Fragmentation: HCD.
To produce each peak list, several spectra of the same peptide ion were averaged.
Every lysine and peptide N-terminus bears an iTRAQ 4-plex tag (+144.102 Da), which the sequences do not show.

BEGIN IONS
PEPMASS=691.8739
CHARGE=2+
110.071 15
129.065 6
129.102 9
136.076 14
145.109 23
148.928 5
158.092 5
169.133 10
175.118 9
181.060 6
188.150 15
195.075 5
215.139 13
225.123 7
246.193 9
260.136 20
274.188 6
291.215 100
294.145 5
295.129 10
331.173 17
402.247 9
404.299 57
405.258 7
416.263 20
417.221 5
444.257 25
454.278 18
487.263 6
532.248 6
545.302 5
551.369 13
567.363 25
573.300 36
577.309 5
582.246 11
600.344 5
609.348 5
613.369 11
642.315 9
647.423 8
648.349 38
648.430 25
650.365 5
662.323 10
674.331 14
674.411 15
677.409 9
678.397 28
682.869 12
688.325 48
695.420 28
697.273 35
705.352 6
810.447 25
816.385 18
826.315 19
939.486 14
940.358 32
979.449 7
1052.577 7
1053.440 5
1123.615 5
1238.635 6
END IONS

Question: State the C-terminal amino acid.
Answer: It is lysine (K).

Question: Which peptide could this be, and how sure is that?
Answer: DALEDQYLK
Certainty: confident

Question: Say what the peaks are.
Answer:
291.22: y1
404.30: y2
567.36: y3
695.42: y4
810.45: y5
939.49: y6
1052.58: y7
1123.62: y8
260.14: b1
331.17: b2
444.26: b3
573.30: b4
688.33: b5
816.39: b6
979.45: b7
274.19: y1-NH3
677.41: y4-H2O
678.40: y4-NH3
416.26: a3
545.30: a4
682.87: prec-H2O++
136.08: Imm-Y
145.11: tag ion

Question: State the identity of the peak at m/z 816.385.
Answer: m/z 816.385 is assigned as b6, that is, the first 6 residues (DALEDQ), charge 1+.